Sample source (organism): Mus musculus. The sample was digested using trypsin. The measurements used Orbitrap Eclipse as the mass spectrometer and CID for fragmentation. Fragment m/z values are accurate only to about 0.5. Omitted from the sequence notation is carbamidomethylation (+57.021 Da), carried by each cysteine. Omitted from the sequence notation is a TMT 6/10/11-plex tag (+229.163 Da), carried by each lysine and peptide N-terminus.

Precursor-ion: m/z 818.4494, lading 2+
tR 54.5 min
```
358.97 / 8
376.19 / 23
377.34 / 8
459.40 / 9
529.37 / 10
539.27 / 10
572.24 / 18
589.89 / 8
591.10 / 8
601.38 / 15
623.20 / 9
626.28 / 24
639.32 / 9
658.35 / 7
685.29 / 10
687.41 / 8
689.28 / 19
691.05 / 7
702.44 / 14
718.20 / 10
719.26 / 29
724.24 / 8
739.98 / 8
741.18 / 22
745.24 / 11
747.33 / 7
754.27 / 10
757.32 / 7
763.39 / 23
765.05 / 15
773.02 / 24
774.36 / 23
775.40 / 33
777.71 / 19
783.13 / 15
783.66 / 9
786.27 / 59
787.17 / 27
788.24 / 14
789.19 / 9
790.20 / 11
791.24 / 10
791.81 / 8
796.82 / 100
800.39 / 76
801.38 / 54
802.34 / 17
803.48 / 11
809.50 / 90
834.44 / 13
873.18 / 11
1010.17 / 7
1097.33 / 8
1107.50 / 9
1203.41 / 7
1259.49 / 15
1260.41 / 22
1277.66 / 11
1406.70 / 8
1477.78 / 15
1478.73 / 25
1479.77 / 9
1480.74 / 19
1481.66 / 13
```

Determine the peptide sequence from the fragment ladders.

The neutral mass is 1634.884 Da for the 2+ precursor at m/z 818.4494.

Here is the y series, read from the C-terminus and starting from water plus a proton (19.018):
y1 376.19: +357.17 = K(+229.16)
y2 539.27: +163.08 = Y
y3 626.28: +87.01 = S
y4 763.39: +137.11 = H
y5 834.44: +71.05 = A
y7 1107.50: +273.06 = possibly C(+57.02) + L/I, or S + W (order not shown)
y9 1277.66: +170.16 = possibly A + V, or G + L/I (order not shown)
Beyond the last y ion, up to the whole peptide (MH+): 358.23 = E with the terminal +229.16

Take a proton (1.007) as the start and read the b series from the N-terminus:
b ion 529.37: +528.36 = possibly L/I + W, after taking off the terminal +229.16 (order not shown)
b ion 689.28: +159.91 = C(+57.02)
b ion 1260.41: +571.13 = unidentified residues
From the end of the b ladder to the whole peptide (MH+, less water): 357.47 = K(+229.16)

Between the cleavages of b 689.28 and y 834.44, by the precursor mass: 113.18 = L/I

Combined: E[170.16]CLAHSYK. These steps give only the mass of each gap. Mass does not tell L from I, so L stands for either.

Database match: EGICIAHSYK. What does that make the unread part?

Gap 170.16 -> GI (170.106)
Calculated mass 1634.886 Da; observed 1634.884 Da.

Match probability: 99%
Peak assignments: 376.19 y1 | 377.34 y1 M+1 | 529.37 b3 | 539.27 y2 | 626.28 y3 | 639.32 y9(2+) | 689.28 b4 | 763.39 y4 | 774.36 a5 | 809.50 precursor-H2O(2+) | 834.44 y5 | 1107.50 y7 | 1260.41 b9 | 1277.66 y9